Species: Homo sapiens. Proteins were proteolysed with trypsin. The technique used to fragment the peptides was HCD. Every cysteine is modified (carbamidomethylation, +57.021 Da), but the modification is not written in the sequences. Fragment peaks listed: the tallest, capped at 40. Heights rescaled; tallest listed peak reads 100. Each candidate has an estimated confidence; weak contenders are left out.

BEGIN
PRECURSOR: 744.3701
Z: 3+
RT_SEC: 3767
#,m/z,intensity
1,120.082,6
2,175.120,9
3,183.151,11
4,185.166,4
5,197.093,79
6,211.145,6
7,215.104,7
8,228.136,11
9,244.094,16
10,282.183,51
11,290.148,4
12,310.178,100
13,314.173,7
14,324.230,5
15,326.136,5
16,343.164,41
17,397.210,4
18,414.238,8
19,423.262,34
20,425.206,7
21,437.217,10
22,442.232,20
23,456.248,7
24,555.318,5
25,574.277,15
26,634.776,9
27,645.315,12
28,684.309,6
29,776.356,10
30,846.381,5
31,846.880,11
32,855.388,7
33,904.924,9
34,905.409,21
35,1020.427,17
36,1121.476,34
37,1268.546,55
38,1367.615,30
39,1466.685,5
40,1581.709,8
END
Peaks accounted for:
- immonium F, 120.082
- y1, 175.120
- internal-PL-CO, 183.151
- b2, 197.093
- internal-PL, 211.145
- internal-DV, 215.104
- internal-VQ, 228.136
- internal-QD, 244.094
- a3, 282.183
- y2, 290.148
- b3, 310.178
- internal-DVV, 314.173
- internal-PLL, 324.230
- internal-VQD, 343.164
- b4, 423.262
- y3, 437.217
- internal-VQDV, 442.232
- internal-LVQD, 456.248
- y4, 574.277
- y10++, 634.776
- y5, 645.315
- y11++, 684.309
- y6, 776.356
- y14-H2O++, 846.381
- y14-NH3++, 846.880
- y14++, 855.388
- y15++, 904.924
- y8, 1020.427
- y9, 1121.476
- y10, 1268.546
- y11, 1367.615
- y12, 1466.685
- y13, 1581.709
Sequence: (+42.01)-GPLLVQDVVFTDEMAHFDR
Estimated confidence: 99%
Elemental formula: C100H151N25O31S
Precursor error: +7.0 ppm
Protein match: Catalase (CAT, P04040)
Residues: 48-66
Protein's organism: Homo sapiens
Stretches of unproven order: G1-P2, D12-E13